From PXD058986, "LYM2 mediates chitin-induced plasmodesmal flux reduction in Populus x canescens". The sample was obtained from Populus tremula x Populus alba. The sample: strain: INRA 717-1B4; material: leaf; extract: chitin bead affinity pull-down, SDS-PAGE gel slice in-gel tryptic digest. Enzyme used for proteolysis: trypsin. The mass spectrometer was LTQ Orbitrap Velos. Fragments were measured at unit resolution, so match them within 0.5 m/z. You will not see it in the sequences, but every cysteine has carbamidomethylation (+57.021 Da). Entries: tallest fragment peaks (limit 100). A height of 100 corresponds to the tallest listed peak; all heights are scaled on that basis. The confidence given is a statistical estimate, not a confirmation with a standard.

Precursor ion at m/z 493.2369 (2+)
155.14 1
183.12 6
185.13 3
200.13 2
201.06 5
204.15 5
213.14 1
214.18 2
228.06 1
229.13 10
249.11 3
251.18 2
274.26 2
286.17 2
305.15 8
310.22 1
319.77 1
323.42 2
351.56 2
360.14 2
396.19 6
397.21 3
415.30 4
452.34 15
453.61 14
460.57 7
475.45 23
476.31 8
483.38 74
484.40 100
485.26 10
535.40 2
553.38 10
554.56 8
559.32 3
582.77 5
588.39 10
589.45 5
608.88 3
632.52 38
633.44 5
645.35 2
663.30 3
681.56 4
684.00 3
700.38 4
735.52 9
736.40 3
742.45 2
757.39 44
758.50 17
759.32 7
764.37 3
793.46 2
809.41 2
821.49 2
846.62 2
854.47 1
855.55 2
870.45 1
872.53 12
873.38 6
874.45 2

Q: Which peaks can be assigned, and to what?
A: y2 = 204.15; y3 = 305.15; y4 = 452.34; y5 = 553.38; y6 = 700.38; y7 = 757.39; y8 = 872.53; b2 = 229.13; b6-H2O = 663.30; b7-H2O = 764.37; parent-H2O++ = 484.40; y7 iso1 = 758.50; y8 iso1 = 873.38

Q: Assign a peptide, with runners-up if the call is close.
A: LDGM[+15.9949]TFTGK (prob. 99%)